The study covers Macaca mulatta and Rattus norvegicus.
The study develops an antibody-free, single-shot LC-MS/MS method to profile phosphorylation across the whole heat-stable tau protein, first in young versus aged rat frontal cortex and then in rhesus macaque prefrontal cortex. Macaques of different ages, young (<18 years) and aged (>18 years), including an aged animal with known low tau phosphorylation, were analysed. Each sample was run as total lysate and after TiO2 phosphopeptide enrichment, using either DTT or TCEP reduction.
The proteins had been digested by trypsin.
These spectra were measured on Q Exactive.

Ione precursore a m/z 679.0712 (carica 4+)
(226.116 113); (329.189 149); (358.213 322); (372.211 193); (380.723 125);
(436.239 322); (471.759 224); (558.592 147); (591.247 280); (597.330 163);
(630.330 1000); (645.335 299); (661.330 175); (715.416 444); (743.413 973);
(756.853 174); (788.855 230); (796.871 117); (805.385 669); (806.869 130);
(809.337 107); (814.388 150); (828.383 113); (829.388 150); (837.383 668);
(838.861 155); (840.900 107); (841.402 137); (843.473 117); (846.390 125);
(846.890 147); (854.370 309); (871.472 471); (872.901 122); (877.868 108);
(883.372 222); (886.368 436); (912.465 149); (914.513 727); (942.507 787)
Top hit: TARPFGIQAPGGTSQMERS(ph)PM(ox)LER
Confidence: 45%
Close rivals: TARPFGIQAPGGTSQM(ox)ERS(ph)PMLER (30%); TARPFGIQAPGGTS(ph)QM(ox)ERSPMLER (10%); none of these (15%)
The site of the modification is ambiguous.
Fragment annotation, assuming the first:
(226.116 113) "int. APG"; (329.189 149) "b3"; (358.213 322) "n/a"; (372.211 193) "b7^2"; (380.723 125) "n/a";
(436.239 322) "b8^2"; (471.759 224) "b9^2"; (558.592 147) "n/a"; (591.247 280) "y15^3"; (597.330 163) "y5-CH4SO";
(630.330 1000) "b6"; (645.335 299) "n/a"; (661.330 175) "y5"; (715.416 444) "a7"; (743.413 973) "b7";
(756.853 174) "n/a"; (788.855 230) "y14-H3PO4^2"; (796.871 117) "n/a"; (805.385 669) "n/a"; (806.869 130) "n/a";
(809.337 107) "y13^2"; (814.388 150) "n/a"; (828.383 113) "n/a"; (829.388 150) "n/a"; (837.383 668) "y15-H3PO4^2";
(838.861 155) "n/a"; (840.900 107) "n/a"; (841.402 137) "n/a"; (843.473 117) "a8"; (846.390 125) "n/a";
(846.890 147) "n/a"; (854.370 309) "y15-CH4SO^2"; (871.472 471) "b8"; (872.901 122) "y16-H3PO4^2"; (877.868 108) "y15-NH3^2";
(883.372 222) "n/a"; (886.368 436) "y15^2"; (912.465 149) "n/a"; (914.513 727) "a9"; (942.507 787) "b9"